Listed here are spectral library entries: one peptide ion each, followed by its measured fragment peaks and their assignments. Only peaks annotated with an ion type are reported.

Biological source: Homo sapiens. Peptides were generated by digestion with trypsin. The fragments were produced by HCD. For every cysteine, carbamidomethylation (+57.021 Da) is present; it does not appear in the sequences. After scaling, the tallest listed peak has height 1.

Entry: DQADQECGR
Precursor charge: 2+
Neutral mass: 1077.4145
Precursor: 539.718
│ mass │ height │ annotation │
│ 175.120 │ 0.053 │ y1 │
│ 216.099 │ 0.066 │ a2 │
│ 226.083 │ 0.077 │ b2-H2O │
│ 227.068 │ 0.277 │ b2-NH3 │
│ 232.142 │ 0.142 │ y2 │
│ 244.094 │ 0.692 │ b2 │
│ 298.106 │ 0.041 │ b3-NH3 │
│ 315.131 │ 0.071 │ b3 │
│ 392.173 │ 0.217 │ y3 │
│ 521.215 │ 0.242 │ y4 │
│ 632.252 │ 0.051 │ y5-NH3 │
│ 649.276 │ 0.389 │ y5 │
│ 764.304 │ 0.493 │ y6 │
│ 835.342 │ 1.000 │ y7 │
Assignment confidence: confident